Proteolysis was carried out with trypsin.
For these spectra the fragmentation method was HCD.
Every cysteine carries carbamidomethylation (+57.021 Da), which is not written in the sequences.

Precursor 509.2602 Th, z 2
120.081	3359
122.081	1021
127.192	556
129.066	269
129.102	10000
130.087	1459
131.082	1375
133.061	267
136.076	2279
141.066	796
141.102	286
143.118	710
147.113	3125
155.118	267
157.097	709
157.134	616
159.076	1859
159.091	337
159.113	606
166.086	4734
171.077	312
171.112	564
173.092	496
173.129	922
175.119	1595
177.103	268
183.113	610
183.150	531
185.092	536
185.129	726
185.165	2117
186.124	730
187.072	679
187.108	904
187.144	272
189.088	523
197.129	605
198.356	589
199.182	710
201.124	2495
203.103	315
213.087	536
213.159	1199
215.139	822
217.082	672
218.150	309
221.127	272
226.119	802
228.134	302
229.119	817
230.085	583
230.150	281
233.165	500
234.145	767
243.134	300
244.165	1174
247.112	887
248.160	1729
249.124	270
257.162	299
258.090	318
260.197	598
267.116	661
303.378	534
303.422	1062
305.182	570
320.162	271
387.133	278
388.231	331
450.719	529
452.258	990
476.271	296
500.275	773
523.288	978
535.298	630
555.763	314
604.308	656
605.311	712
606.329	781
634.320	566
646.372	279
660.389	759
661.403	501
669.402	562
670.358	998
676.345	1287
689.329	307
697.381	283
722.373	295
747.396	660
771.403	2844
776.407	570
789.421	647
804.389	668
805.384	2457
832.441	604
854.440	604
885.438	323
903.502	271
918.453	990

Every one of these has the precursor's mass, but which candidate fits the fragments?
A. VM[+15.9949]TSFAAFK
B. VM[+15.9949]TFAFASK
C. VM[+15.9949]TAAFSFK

Choose B, VM[+15.9949]TFAFASK. b and y ion matches: 5 for A, 7 for B and 5 for C.

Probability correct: 99%
Matched peaks: 120.081 [imm. F]; 129.102 [y1-H2O]; 130.087 [y1-NH3]; 147.113 [y1]; 183.113 [b2-CH4SO]; 234.145 [y2]; 247.112 [b2]; 305.182 [y3]; 320.162 [a3]; 450.719 [y8-H2O 2+]; 523.288 [y5]; 670.358 [y6]; 771.403 [y7]; 854.440 [y8-CH4SO]